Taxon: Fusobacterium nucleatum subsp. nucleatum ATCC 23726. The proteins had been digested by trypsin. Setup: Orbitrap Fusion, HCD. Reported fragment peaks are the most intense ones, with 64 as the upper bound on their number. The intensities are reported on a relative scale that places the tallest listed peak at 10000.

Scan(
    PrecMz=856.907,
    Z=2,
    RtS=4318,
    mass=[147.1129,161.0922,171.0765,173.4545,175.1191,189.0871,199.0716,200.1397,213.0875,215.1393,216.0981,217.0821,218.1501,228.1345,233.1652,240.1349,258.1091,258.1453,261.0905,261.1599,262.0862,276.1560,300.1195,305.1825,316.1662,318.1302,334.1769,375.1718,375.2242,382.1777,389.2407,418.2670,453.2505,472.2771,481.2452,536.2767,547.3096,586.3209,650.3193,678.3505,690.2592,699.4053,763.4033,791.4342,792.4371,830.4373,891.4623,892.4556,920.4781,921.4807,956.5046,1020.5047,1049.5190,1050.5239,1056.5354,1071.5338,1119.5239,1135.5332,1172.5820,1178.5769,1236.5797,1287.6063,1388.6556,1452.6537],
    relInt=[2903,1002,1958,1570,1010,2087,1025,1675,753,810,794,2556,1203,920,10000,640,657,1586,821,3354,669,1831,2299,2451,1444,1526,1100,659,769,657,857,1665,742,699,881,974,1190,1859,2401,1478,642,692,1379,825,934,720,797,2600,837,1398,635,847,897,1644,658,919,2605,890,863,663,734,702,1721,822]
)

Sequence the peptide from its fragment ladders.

A neutral mass of 1711.799 Da follows from the precursor at m/z 856.907 with charge 2+.

Reading the y ions from the C-terminus, with water plus a proton (19.018) as the start:
y1 147.1129: +128.0951 = K
y2 276.1560: +129.0431 = E
y3 389.2407: +113.0847 = L/I
y4 536.2767: +147.0360 = M(+15.99)
y5 650.3193: +114.0426 = N
y6 763.4033: +113.0840 = L/I
y7 891.4623: +128.0590 = Q
y8 1020.5047: +129.0424 = E
y9 1135.5332: +115.0285 = D
y10 1236.5797: +101.0465 = T
y12 1452.6537: +216.0740 = possibly D + T, or E + S
Step from the final y ion to the whole peptide (MH+): 260.15 = possibly F + L/I

These singly charged ions give only part of the sequence: [260.15 Da][216.0740 Da]TDEQLNM[Oxidation]LEK. L is written for L/I.

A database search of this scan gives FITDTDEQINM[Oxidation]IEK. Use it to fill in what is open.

260.15 Da is FI, whose residues add up to 260.152.
216.0740 Da is TD, whose residues add up to 216.075.
Its calculated mass is 1711.797 Da, and the precursor gives 1711.799.

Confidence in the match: 0.99
Matched peaks:
147.1129  y1
233.1652  a2
258.1453  y2-H2O
261.1599  b2
276.1560  y2
375.1718  int INM[Oxidation]
389.2407  y3
472.2771  y4-CH4SO
536.2767  y4
586.3209  y5-CH4SO
650.3193  y5
699.4053  y6-CH4SO
763.4033  y6
891.4623  y7
956.5046  y8-CH4SO
1020.5047  y8
1071.5338  y9-CH4SO
1135.5332  y9
1172.5820  y10-CH4SO
1236.5797  y10
1287.6063  y11-CH4SO
1388.6556  y12-CH4SO
1452.6537  y12
Probable second peptide in the scan: TSETNQEEIMELSAK, charge 2, m/z 855.40; its peaks: b2 189.0871, y2 218.1501, y3 305.1825, b3 318.1302, y4 418.2670, y5 547.3096, y6 678.3505, y7 791.4342, y8 920.4781, y9 1049.5190